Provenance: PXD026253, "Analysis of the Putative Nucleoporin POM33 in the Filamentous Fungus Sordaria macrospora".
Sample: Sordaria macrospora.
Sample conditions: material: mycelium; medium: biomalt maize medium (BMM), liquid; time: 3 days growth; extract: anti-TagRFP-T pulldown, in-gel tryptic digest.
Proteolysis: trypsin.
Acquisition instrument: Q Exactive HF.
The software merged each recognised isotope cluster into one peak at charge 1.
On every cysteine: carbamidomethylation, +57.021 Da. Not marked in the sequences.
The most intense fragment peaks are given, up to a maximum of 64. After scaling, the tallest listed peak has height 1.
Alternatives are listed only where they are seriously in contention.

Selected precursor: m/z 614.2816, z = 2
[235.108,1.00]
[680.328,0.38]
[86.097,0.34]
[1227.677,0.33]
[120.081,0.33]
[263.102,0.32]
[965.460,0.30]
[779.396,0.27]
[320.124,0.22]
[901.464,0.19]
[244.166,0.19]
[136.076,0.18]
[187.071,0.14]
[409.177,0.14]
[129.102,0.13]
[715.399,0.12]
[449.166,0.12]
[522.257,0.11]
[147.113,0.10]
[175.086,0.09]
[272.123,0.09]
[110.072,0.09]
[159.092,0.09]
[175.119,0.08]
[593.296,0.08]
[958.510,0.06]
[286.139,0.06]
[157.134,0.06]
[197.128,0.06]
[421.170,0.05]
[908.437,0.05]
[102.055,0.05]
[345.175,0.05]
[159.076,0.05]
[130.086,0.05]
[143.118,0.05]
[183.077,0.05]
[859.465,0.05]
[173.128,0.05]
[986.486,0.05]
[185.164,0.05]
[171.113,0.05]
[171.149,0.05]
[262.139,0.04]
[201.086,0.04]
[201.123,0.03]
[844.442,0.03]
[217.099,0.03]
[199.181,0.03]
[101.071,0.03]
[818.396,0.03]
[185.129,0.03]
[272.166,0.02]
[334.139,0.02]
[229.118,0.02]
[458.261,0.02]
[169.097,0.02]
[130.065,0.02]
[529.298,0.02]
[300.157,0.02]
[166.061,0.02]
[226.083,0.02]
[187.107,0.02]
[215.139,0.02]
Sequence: DFGEVSALM(+15.99)DK
How sure: very high, 99%
Mass error: -0.2 ppm
Matched intensity: 72%
Backbone bonds with an ion: 9 of 10
From protein: 1,3-beta-glucanosyltransferase (SMACR_00788, A0A8S9A0L5)
Precursor neutral mass: 1226.549 Da
Residues the ladder does not order: D1-F2
Assignments:
[235.108,1.00] a2
[680.328,0.38] y6
[86.097,0.34] L/I immonium
[1227.677,0.33] unknown
[120.081,0.33] F immonium
[263.102,0.32] b2
[965.460,0.30] y9
[779.396,0.27] y7
[320.124,0.22] b3
[901.464,0.19] y9-CH4SO
[244.166,0.19] unknown
[136.076,0.18] unknown
[187.071,0.14] GE internal
[409.177,0.14] y3
[129.102,0.13] y1-H2O
[715.399,0.12] y7-CH4SO
[449.166,0.12] b4
[522.257,0.11] y4
[147.113,0.10] y1
[175.086,0.09] unknown
[272.123,0.09] unknown
[110.072,0.09] unknown
[159.092,0.09] unknown
[175.119,0.08] unknown
[593.296,0.08] y5
[958.510,0.06] unknown
[286.139,0.06] GEV internal
[157.134,0.06] AL-CO internal
[197.128,0.06] unknown
[421.170,0.05] a4
[908.437,0.05] y8
[102.055,0.05] E immonium
[345.175,0.05] y3-CH4SO
[159.076,0.05] SA internal
[130.086,0.05] y1-NH3
[143.118,0.05] unknown
[183.077,0.05] unknown
[859.465,0.05] unknown
[173.128,0.05] unknown
[986.486,0.05] unknown
[185.164,0.05] unknown
[171.113,0.05] unknown
[171.149,0.05] unknown
[262.139,0.04] y2
[201.086,0.04] unknown
[201.123,0.03] EV-CO internal
[844.442,0.03] y8-CH4SO
[217.099,0.03] unknown
[199.181,0.03] unknown
[101.071,0.03] unknown
[818.396,0.03] unknown
[185.129,0.03] AL internal
[272.166,0.02] unknown
[334.139,0.02] FGE internal
[229.118,0.02] EV internal
[458.261,0.02] y4-CH4SO
[169.097,0.02] VS-H2O internal
[130.065,0.02] unknown
[529.298,0.02] y5-CH4SO
[300.157,0.02] unknown
[166.061,0.02] unknown
[226.083,0.02] unknown
[187.107,0.02] VS internal
[215.139,0.02] unknown